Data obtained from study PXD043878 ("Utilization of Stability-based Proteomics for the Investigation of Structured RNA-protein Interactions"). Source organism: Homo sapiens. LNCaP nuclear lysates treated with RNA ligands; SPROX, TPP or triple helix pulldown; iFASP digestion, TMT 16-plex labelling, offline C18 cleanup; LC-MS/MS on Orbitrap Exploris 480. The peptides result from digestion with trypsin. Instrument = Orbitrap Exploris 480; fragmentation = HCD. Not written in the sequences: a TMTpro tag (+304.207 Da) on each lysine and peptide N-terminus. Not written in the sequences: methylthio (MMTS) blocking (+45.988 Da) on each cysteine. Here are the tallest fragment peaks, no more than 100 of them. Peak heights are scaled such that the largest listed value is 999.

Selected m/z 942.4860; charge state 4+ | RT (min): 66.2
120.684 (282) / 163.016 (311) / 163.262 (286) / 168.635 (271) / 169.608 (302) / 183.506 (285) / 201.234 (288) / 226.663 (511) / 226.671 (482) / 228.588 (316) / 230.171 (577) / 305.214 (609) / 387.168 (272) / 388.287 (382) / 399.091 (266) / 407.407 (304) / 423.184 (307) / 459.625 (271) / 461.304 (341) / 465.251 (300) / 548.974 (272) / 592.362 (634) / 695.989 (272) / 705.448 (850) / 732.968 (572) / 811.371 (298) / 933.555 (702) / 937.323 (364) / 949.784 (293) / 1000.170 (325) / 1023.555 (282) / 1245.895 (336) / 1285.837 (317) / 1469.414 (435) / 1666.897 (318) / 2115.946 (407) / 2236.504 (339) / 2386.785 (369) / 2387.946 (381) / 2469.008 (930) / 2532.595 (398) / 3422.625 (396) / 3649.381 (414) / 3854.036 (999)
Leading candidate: SSILLDVKPWDDETDM[Oxidation]AKLEECVR (uncertain, 60%) or none of these (uncertain, 40%)
Neutral mass: 3765.915 Da
Ions assigned: 305.214 cleaved tag, 423.184 y3+, 592.362 b3+, 705.448 b4+, 732.968 b8++, 933.555 b6+